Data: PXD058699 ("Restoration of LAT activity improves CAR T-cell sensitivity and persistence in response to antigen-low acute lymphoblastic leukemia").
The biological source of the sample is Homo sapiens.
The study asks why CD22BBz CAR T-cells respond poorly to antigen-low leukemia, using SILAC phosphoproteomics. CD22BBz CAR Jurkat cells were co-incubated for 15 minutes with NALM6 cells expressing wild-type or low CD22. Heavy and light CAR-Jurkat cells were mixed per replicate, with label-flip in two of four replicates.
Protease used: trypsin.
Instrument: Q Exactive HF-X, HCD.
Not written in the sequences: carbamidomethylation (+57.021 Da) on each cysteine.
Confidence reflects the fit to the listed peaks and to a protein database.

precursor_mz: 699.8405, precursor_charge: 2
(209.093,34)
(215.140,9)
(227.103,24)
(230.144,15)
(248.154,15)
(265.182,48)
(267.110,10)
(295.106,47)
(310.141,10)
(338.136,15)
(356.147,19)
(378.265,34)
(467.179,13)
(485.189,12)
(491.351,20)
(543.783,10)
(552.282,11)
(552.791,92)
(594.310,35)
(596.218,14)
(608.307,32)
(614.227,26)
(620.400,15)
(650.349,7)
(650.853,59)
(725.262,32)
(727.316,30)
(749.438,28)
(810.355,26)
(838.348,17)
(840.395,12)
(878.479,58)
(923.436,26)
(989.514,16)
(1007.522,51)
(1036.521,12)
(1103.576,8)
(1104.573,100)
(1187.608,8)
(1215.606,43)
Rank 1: LT[Phospho]PEEEEILNK[Label:2H(4)], 99%
Elemental formula: C57H92[2H]4N13O25P | Calculated monoisotopic mass: 1397.6629 Da | Precursor mass error: +2.5 ppm | Cleavages seen: 7 of 10 | Source protein: Small ribosomal subunit protein eS8 (RPS8, P62241) | Taxon: Homo sapiens | Observed mass: 1397.666 Da
Peaks accounted for: int PE-H2O (209.093); int PE (227.103); y2-NH3 (248.154); y2 (265.182); a2 (267.110); b2 (295.106); int PEE-H2O (338.136); int PEE (356.147); y3 (378.265); int PEEE (485.189); y4 (491.351); y9-H2O²⁺ (543.783); y9²⁺ (552.791); y10-H3PO4²⁺ (594.310); int PEEEE (614.227); prec-H3PO4²⁺ (650.853); int PEEEEI (727.316); y6 (749.438); b7-H3PO4 (810.355); y7 (878.479); b8-H3PO4 (923.436); y8-H2O (989.514); y8 (1007.522); b9-H3PO4 (1036.521); y9 (1104.573); y10-H3PO4 (1187.608)